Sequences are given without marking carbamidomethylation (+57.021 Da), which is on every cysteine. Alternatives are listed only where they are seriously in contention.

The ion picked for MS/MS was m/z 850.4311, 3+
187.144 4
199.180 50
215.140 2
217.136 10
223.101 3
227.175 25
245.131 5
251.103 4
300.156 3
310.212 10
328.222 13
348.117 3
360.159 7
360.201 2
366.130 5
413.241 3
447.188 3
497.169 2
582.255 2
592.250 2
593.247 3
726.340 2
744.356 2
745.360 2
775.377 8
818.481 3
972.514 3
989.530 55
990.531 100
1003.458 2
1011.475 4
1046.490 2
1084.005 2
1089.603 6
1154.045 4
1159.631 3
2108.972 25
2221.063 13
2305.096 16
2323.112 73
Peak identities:
360.201,y5++
1011.475,y15++
2108.972,y16 +S
2323.112,y18 +TI
227.175,b2 +II
328.222,b3 +T
2305.096,y18-H2O
310.212,b3-H2O
199.180,a2
187.144,internal IT-CO
215.140,internal IT
Peptide candidates: {"IITISTFFSEENRYEQRPYR": "90%"}
PTMs: none; Mass error: +0.2 ppm; Matched intensity: 46%; Cleavages seen: 5 of 19; Source protein: Glucose/ribitol dehydrogenase family protein (sdr-1, A0A060HH82); Taxon: Nitrososphaera viennensis

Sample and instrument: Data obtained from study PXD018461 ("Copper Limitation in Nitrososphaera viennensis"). Sample: Nitrososphaera viennensis EN76. Sample conditions: strain: EN76; material: cells; treatment: copper limitation (TETA chelator); time: 13 days; extract: TRIzol protein extract. Enzyme: trypsin. Run on Q Exactive Plus. Multiply charged fragments may be listed at their singly charged m/z, since the data were charge-deconvoluted.